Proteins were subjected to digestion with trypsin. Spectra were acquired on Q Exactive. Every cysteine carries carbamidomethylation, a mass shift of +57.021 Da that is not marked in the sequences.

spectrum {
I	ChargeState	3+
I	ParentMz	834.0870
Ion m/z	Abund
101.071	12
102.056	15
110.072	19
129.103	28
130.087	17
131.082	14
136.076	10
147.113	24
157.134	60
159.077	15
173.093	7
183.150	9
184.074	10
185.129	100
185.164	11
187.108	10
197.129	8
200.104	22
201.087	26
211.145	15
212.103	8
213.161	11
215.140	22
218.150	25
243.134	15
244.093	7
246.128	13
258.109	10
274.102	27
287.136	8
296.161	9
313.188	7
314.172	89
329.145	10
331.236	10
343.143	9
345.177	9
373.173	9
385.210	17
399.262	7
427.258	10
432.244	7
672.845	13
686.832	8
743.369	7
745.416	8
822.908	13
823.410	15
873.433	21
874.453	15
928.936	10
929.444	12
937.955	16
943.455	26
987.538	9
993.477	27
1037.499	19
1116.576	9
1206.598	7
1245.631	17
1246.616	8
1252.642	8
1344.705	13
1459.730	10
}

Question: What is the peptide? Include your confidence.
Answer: LAELAQETGQDVEELEREELAK (0.99)

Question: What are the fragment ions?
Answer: 147.113 -> y1; 218.150 -> y2; 331.236 -> y3; 745.416 -> y6; 874.453 -> y7; 987.538 -> y8; 1116.576 -> y9; 1245.631 -> y10; 1344.705 -> y11; 672.845 -> y11^2; 1459.730 -> y12; 822.908 -> y14^2; 873.433 -> y15^2; 937.955 -> y16^2; 1037.499 -> y18^2; 185.129 -> b2; 314.172 -> b3; 427.258 -> b4; 129.103 -> y1-H2O; 130.087 -> y1-NH3; 928.936 -> y16-H2O^2; 929.444 -> y16-NH3^2; 993.477 -> y17-NH3^2; 296.161 -> b3-H2O; 157.134 -> a2; 399.262 -> a4; 131.082 -> int(TG-CO); 159.077 -> int(TG); 173.093 -> int(AE-CO); 200.104 -> int(AQ); 201.087 -> int(AE); 215.140 -> int(EL-CO); 243.134 -> int(EL); 244.093 -> int(QD); 258.109 -> int(QE); 287.136 -> int(TGQ); 313.188 -> int(LAQ); 329.145 -> int(AQE); 385.210 -> int(AELA); 101.071 -> Q immonium; 102.056 -> E immonium; 823.410 -> y14^2 iso1

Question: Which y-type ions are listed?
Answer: y1, y2, y3, y6, y7, y8, y9, y10, y11, y12, y14, y15, y16 and y18.

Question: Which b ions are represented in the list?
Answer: b2, b3 and b4.

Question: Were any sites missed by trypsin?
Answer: The peptide has 1, after R17.